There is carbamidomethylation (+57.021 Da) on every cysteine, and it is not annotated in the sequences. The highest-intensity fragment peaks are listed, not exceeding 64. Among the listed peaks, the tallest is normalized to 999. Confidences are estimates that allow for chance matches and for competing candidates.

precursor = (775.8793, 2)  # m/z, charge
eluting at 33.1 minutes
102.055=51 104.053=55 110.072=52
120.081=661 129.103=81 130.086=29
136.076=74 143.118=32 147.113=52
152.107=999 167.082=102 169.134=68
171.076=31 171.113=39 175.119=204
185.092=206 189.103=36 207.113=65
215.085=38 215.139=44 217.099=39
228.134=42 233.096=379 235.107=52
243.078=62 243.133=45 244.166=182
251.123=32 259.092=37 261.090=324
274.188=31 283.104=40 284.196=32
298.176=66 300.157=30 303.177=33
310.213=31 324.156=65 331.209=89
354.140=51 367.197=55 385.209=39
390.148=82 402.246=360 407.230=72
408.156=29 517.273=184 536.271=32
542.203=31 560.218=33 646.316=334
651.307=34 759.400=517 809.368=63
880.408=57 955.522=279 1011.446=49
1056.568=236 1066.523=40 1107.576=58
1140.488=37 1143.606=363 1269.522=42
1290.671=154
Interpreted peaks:
  102.06 a1
  104.05 imm. M
  120.08 imm. F
  175.12 y1
  207.11 int. FS-CO
  215.14 int. LE-CO
  217.10 int. FS-H2O
  228.13 int. AGV
  233.10 a2
  235.11 int. FS
  243.08 b2-H2O
  243.13 int. LE
  261.09 b2
  274.19 y2
  298.18 int. TK(+68.03)
  310.21 int. K(+68.03)L
  331.21 y3
  367.20 int. STK(+68.03)-H2O
  385.21 int. STK(+68.03)
  390.15 b3-H2O
  402.25 y4
  408.16 b3
  517.27 y5
  646.32 y6
  759.40 y7
  955.52 y8
  1056.57 y9
  1143.61 y10
  1290.67 y11
Top candidate: EMFSTK(+68.03)LEDAGVR
Conf.: confident
Elemental formula: C67H107N17O23S
Calculated mass: 1549.7446 Da
Precursor error: -0.4 ppm
Matched intensity: 63%
Bond coverage: 11 of 12
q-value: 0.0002
Protein match: Putative acid--amine ligase YgiC (ygiC, P0ADT7)
Taxon: Escherichia coli

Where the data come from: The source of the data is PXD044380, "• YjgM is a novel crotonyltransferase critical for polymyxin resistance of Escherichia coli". Biological source: Escherichia coli. Sample details: material: whole-cell protein; genotype: wild type; extract: crotonyl-lysine peptide enrichment. The proteins underwent trypsin digestion. MS instrument: Q Exactive | fragmentation: HCD.